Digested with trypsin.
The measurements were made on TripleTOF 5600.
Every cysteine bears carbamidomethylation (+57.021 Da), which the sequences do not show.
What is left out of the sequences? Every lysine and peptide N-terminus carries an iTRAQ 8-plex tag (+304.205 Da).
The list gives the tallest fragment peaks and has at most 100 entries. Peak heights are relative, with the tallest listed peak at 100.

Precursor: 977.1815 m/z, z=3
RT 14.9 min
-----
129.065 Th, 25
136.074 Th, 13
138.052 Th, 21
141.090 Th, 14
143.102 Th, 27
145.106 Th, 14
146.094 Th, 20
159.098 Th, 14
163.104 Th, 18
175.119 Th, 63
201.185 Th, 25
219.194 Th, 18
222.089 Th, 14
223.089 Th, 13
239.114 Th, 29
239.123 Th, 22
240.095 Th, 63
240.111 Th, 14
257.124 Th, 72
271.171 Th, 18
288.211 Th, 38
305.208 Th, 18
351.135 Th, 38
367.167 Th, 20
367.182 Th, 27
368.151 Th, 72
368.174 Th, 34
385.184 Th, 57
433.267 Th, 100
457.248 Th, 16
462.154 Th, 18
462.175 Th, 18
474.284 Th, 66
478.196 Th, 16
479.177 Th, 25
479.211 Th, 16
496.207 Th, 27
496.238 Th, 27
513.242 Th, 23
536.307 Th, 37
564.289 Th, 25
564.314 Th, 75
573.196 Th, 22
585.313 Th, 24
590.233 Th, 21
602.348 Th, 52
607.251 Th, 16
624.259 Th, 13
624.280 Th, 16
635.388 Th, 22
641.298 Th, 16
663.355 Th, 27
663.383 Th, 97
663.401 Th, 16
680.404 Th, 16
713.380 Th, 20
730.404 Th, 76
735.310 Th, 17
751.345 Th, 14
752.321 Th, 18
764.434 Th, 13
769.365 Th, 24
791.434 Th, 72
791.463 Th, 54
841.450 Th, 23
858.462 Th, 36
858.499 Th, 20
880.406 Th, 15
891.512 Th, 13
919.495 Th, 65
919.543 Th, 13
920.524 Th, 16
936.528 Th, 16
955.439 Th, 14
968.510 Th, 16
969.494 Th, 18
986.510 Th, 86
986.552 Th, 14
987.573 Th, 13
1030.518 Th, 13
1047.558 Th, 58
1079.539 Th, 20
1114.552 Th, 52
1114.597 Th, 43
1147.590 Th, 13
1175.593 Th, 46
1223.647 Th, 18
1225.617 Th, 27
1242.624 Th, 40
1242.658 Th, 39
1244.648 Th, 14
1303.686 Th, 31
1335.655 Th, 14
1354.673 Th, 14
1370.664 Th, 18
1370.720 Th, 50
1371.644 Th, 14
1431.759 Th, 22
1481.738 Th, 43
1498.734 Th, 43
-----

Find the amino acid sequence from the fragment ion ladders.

Precursor m/z 977.1815, charge 3+, neutral mass 2928.523 Da.

y series, C-terminal residue first, counted from water plus a proton (19.018):
y1 175.119: +156.101 = R
y3 474.284: +299.165 = a mass that would fit L/I + W
y4 602.348: +128.064 = Q
y5 730.404: +128.056 = Q
y6 858.462: +128.058 = Q
y7 986.510: +128.048 = Q
y9 1242.624: +256.114 = possibly Q + Q
y11 1498.734: +256.110 = possibly Q + Q
The last y ion falls 1430.80 short of MH+, which corresponds to a stretch of undetermined residues

b-ion series, N-terminus onward, starting at 1.007 (a proton):
b1 433.267: +432.260 = Q with the terminal +304.21
b2 564.314: +131.047 = M
b3 663.383: +99.069 = V
b4 791.434: +128.051 = Q
b5 919.495: +128.061 = Q
b6 1047.558: +128.063 = Q
b8 1303.686: +256.128 = possibly Q + Q
b9 1431.759: +128.073 = Q

That gives QMVQQQ(256.128 Da)Q(256.110 Da)(256.114 Da)QQQQ(299.165 Da)R; these steps do not settle the rest.

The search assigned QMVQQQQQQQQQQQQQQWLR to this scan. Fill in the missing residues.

256.128: QQ, 256.117 by calculation
256.110: QQ, 256.117 by calculation
256.114: QQ, 256.117 by calculation
299.165: WL, 299.163 by calculation
Calculated mass 2928.468 Da; observed 2928.523 Da.

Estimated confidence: 0.99
Fragment matches: 433.267 -> b1, 663.383 -> b3, 986.510 -> y7, 730.404 -> y5, 564.314 -> b2, 791.434 -> b4, 257.124 -> internal QQ, 474.284 -> y3, 919.495 -> b5, 175.119 -> y1, 1047.558 -> b6, 385.184 -> internal QQQ, 602.348 -> y4, 1175.593 -> b7, 1481.738 -> y11-17, 1498.734 -> y11, 1114.597 -> y8, 1242.624 -> y9, 536.307 -> a2, 858.462 -> y6, 1303.686 -> b8, 1225.617 -> y9-17, 585.313 -> y4-17, 513.242 -> internal QQQQ, 1431.759 -> b9, 635.388 -> a3, 713.380 -> y5-17, 969.494 -> y7-17, 457.248 -> y3-17, 1030.518 -> b6-17